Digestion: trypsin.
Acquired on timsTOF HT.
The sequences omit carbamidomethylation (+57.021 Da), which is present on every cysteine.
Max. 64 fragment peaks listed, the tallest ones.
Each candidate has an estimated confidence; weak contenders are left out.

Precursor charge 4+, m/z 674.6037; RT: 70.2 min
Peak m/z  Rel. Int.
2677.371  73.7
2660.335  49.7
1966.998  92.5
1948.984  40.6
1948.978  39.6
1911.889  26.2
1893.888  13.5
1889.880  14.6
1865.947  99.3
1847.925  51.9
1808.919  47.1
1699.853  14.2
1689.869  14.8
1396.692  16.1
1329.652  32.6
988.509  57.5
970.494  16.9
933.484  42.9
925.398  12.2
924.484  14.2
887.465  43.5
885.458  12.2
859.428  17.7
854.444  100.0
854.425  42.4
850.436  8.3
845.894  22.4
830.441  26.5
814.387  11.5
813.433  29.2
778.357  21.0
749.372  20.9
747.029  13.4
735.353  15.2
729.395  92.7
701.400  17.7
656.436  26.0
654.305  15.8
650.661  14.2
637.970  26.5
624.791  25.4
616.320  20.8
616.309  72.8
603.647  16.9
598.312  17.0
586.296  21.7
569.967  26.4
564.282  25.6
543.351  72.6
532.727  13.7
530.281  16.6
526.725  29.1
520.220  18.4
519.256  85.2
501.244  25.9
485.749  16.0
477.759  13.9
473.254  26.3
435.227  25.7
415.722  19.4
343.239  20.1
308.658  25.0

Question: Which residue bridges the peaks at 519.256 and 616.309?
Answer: Subtraction gives 97.053, which matches the residue mass of proline (P) (97.053).

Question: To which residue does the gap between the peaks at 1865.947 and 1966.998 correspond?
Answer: The residue mass of threonine (T) is 101.048, which matches the gap of 101.051.

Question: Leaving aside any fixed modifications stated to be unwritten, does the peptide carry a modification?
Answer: The answer is no.

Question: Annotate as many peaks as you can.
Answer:
  343.239 y3 +VPK
  543.351 y5 +TV
  656.436 y6 +L
  530.281 y9^2 +CDQ
  1396.692 y12 +HEA
  749.372 y13^2 +T
  854.444 y15^2 +PL
  569.967 y15^3
  1808.919 y16 +T
  603.647 y16^3
  1865.947 y17 +G
  933.484 y17^2
  1966.998 y18 +T
  519.256 b4
  616.309 b5 +P
  308.658 b5^2
  729.395 b6 +L
  830.441 b7 +T
  415.722 b7^2
  887.465 b8 +G
  988.509 b9 +T
  1911.889 b17
  637.970 b17^3
  850.436 b23^3
  1689.869 y15-H2O
  1847.925 y17-H2O
  1948.978 y18-H2O
  501.244 b4-H2O
  435.227 b8-H2O^2
  970.494 b9-H2O
  485.749 b9-H2O^2
  1893.888 b17-H2O
  701.400 a6

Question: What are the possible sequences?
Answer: KQFDPLTGTPLTHEACDQLTVVPK, 99%

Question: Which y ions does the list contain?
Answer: y3, y5, y6, y9, y12, y13, y15, y16, y17 and y18.

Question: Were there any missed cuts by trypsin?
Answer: missed=1; after K1.

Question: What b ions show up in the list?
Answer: b4, b5, b6, b7, b8, b9, b17 and b23.

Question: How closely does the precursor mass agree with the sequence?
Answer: Taking 674.5995 as the calculated m/z, the error equals +6.3 ppm.